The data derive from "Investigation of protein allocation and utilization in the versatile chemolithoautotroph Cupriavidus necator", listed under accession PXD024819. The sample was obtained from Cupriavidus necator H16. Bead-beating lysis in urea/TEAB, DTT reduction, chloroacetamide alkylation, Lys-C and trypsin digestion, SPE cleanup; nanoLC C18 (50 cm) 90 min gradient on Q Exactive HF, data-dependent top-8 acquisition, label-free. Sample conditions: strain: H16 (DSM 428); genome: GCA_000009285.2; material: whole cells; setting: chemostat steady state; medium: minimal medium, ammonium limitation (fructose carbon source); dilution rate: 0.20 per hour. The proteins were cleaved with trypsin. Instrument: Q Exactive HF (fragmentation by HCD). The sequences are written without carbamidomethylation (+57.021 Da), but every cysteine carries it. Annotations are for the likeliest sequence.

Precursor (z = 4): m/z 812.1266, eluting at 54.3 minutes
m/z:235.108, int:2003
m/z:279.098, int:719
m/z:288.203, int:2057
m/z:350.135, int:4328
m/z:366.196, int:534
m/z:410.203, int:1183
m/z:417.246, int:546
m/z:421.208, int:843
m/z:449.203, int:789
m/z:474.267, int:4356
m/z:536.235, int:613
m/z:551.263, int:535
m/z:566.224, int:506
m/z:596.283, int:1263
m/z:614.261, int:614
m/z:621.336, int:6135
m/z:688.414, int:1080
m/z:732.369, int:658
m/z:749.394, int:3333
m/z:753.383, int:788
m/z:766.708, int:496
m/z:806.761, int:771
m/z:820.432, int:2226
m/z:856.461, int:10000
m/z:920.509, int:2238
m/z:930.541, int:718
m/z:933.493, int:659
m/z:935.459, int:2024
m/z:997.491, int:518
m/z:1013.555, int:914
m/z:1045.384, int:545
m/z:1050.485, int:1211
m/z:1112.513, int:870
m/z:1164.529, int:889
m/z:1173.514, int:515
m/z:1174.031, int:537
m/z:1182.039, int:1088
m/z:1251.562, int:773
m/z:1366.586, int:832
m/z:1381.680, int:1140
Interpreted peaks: 288.203 y2 +LR | 417.246 y3 +E | 474.267 y4 +G | 621.336 y5 +F | 749.394 y6 +Q | 820.432 y7 +A | 935.459 y8 +D | 1050.485 y9 +D | 1164.529 y10 +N | 1251.562 y11 +S | 1366.586 y12 +D | 1182.039 y22(2+) | 235.108 b2 +AY | 350.135 b3 +D | 449.203 b4 +V | 536.235 b5 +S | 1381.680 b13 | 732.369 y6-17 | 366.196 y6-18(2+) | 421.208 a4 | 279.098 int(YD) | 614.261 int(PGCIAD)
Candidate peptides:
* AYDVSFSLGDGLRPGCIADSNDDAQFGELR [confident]
Mods: only the fixed ones; Backbone bonds with an ion: 17 of 29; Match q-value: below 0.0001; Source protein: Phosphomethylpyrimidine synthase (thiC, Q0KF34); Location: 383-412; Precursor neutral mass: 3244.477 Da; Order not shown by the fragments: A1-Y2, F6-L8, G9-R13, P14-A18, L29-R30